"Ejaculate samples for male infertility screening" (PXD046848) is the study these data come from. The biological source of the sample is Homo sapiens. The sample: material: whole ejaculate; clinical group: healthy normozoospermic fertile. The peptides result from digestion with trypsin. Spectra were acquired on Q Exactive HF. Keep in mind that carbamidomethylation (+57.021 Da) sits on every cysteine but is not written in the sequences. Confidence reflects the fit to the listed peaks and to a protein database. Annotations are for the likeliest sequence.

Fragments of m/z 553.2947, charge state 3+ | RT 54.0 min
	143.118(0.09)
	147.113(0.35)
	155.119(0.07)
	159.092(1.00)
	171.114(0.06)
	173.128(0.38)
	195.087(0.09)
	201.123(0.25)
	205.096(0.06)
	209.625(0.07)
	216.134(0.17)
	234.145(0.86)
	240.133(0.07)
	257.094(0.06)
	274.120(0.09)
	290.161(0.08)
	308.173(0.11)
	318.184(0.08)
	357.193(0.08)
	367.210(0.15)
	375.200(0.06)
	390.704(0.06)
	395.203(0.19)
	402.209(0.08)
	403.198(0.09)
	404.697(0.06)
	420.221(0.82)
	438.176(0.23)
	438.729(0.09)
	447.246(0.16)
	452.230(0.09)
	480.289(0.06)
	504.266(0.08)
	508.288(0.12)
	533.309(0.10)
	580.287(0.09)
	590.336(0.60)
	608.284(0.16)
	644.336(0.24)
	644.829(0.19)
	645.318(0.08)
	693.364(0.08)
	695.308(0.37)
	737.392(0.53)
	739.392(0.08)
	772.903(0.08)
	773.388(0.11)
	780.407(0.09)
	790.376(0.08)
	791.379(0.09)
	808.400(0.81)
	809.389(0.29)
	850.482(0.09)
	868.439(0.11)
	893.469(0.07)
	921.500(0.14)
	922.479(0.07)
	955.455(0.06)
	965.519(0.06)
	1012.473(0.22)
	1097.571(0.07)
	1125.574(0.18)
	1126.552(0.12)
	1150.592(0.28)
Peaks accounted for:
- internal GL-CO, 143.12
- y1+, 147.11
- imm(W), 159.09
- internal GL, 171.11
- a2+, 173.13
- internal HG, 195.09
- b2+, 201.12
- internal FG, 205.10
- y2-H2O+, 216.13
- y2+, 234.15
- b3-H2O+, 240.13
- internal WS, 274.12
- internal GLH, 308.17
- internal LFG, 318.18
- internal GIW, 357.19
- internal SGLH, 395.20
- y3-H2O+, 402.21
- y3-NH3+, 403.20
- b8++, 404.70
- y3+, 420.22
- internal HGQD, 438.18
- b9-H2O++, 452.23
- b5+, 508.29
- y4+, 533.31
- y5+, 590.34
- y11++, 644.34
- b7+, 693.36
- y6+, 737.39
- y14++, 772.90
- b8-H2O+, 790.38
- b8-NH3+, 791.38
- b8+, 808.40
- y7+, 850.48
- y8+, 965.52
- a11+, 1097.57
- b11+, 1125.57
- y10+, 1150.59
Putative IDs:
- LSGLHGQDLFGIWSK: confident, 99%
Chemical formula: C77H116N20O21; Mass error: -0.1 ppm; Backbone bonds with an ion: 12 of 14; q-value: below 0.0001; Protein match: Prostatic acid phosphatase (ACP3, P15309); Protein positions: 194-208; Species: Homo sapiens